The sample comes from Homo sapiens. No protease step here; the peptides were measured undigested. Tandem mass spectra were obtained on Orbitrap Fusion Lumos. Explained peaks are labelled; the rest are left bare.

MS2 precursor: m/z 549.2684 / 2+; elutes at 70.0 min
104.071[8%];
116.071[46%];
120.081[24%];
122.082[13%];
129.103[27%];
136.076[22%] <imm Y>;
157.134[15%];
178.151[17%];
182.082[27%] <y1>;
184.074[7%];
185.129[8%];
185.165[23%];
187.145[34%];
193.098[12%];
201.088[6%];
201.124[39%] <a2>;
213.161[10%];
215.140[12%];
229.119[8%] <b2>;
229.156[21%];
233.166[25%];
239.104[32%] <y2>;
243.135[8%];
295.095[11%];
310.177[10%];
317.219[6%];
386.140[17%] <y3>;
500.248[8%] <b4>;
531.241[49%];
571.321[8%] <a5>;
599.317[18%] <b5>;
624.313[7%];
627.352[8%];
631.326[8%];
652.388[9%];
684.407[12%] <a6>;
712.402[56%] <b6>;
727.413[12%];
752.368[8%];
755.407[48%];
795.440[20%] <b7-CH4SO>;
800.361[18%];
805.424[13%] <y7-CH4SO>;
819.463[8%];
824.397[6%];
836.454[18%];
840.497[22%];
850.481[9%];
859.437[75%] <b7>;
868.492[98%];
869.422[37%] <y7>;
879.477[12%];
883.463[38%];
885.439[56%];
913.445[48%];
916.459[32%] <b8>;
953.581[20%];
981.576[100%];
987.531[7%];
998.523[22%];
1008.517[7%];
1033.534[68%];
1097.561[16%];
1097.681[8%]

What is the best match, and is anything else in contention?
DLDRVLM[+15.9949]GY
Assignment confidence: very strong

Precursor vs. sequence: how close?
The mass error is 0.0 ppm, as the calculated m/z is 549.2684.

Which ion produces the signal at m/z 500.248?
Ion: b4. m/z: 500.248. Corresponds to the first 4 residues (DLDR), charge 1+.